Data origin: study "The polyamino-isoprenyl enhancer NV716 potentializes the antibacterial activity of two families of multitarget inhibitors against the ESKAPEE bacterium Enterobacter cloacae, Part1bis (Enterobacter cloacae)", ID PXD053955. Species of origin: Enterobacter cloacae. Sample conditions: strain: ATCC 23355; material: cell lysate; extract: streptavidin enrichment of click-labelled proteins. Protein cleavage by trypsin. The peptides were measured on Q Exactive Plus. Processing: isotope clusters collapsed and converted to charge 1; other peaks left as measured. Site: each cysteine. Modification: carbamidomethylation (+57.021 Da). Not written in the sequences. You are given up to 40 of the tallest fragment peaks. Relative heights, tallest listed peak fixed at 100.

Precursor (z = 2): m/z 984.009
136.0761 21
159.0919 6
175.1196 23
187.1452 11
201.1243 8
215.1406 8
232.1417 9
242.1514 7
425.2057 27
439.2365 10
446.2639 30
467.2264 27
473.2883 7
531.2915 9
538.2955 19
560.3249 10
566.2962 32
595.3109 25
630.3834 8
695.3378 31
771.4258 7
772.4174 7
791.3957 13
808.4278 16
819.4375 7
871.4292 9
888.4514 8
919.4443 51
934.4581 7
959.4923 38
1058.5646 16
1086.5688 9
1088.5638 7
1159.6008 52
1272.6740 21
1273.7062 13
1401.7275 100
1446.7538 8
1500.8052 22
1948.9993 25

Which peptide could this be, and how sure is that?
#1 TIDHVEITVAEEVGIEGR [secure, 99%]

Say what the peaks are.
175.12: y1, 187.15: a2, 201.12: TV internal, 215.14: b2, 232.14: y2, 467.23: b4, 531.29: y5, 566.30: b5, 695.34: b6, 808.43: b7, 819.44: y15^2, 871.43: y8-NH3, 888.45: y8, 959.49: y9, 1058.56: y10, 1159.60: y11, 1272.67: y12, 1401.73: y13, 1500.81: y14